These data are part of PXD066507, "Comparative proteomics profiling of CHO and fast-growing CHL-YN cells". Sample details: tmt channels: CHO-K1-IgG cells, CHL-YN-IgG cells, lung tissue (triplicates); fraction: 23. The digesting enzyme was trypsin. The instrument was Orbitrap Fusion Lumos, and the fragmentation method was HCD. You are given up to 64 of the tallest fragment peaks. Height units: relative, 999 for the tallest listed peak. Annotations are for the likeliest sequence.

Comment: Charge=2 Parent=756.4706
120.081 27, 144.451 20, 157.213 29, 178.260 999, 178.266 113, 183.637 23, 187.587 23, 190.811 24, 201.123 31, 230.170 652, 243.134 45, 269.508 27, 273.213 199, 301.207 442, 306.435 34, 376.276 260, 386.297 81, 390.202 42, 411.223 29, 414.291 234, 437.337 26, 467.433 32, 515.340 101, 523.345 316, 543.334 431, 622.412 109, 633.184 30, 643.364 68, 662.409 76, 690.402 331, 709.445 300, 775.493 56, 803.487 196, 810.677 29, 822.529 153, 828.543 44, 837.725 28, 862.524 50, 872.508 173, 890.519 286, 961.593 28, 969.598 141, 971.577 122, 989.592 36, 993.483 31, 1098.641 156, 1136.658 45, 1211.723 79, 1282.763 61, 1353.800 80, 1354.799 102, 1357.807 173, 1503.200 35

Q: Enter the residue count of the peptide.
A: 9 amino acid residues.

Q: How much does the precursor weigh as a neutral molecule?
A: The calculation (m/z − 1.00728) × 2 returns 1510.927 Da.

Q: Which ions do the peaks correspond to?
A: 120.08 -> imm F, 201.12 -> internal LS, 230.17 -> whole tag, 243.13 -> internal IE, 273.21 -> a1, 301.21 -> b1, 376.28 -> y1, 386.30 -> a2, 390.20 -> internal IEF, 414.29 -> b2, 515.34 -> a3, 523.35 -> y2, 543.33 -> b3, 622.41 -> y3, 662.41 -> a4, 690.40 -> b4, 709.45 -> y4, 775.49 -> a5, 803.49 -> b5, 822.53 -> y5, 862.52 -> a6, 872.51 -> b6-H2O, 890.52 -> b6, 961.59 -> a7, 969.60 -> y6, 971.58 -> b7-H2O, 989.59 -> b7, 1098.64 -> y7, 1136.66 -> b8, 1211.72 -> y8

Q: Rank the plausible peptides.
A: [TMT6plex]-AIEFLSVFK[TMT6plex]
Conf.: 0.90

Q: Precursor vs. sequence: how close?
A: The error is +6.7 ppm, given a calculated m/z of 756.4655.